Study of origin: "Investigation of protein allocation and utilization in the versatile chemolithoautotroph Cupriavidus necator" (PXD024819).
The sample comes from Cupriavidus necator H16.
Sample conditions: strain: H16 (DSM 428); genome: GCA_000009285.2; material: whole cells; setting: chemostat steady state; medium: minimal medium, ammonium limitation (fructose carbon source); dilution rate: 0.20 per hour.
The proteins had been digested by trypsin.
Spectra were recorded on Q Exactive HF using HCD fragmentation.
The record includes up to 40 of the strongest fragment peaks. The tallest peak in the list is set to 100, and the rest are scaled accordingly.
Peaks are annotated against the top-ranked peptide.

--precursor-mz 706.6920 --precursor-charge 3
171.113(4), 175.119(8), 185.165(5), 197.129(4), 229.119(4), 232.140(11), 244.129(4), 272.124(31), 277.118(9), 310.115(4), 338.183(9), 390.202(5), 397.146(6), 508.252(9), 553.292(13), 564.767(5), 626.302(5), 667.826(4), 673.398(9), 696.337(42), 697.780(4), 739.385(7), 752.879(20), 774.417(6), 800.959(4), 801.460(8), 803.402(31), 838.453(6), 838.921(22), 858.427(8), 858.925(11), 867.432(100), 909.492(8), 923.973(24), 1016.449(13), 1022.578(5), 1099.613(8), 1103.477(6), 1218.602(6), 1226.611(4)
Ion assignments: 171.11 = int. LG, 175.12 = y1, 232.14 = y2, 244.13 = a3, 272.12 = b3, 277.12 = int. FE, 508.25 = y4, 553.29 = y9²⁺, 667.83 = y11²⁺, 696.34 = y12²⁺, 739.39 = b15-H2O²⁺, 752.88 = y13²⁺, 803.40 = y14²⁺, 838.92 = y15²⁺, 858.43 = y16-H2O²⁺, 858.93 = y16-NH3²⁺, 867.43 = y16²⁺, 923.97 = y17²⁺, 1226.61 = b13
Likeliest peptide: GDVLGATLGNDVNLRDFEGR, 99%
Molecular formula: C89H144N28O32 | Theoretical neutral mass: 2117.0501 Da | Bonds covered: 12 of 19 | Species: Cupriavidus necator | Neutral mass: 2117.054 Da | Order not shown by the fragments: G1-V3, N10-D11, V12-N13, L14-D16, F17-E18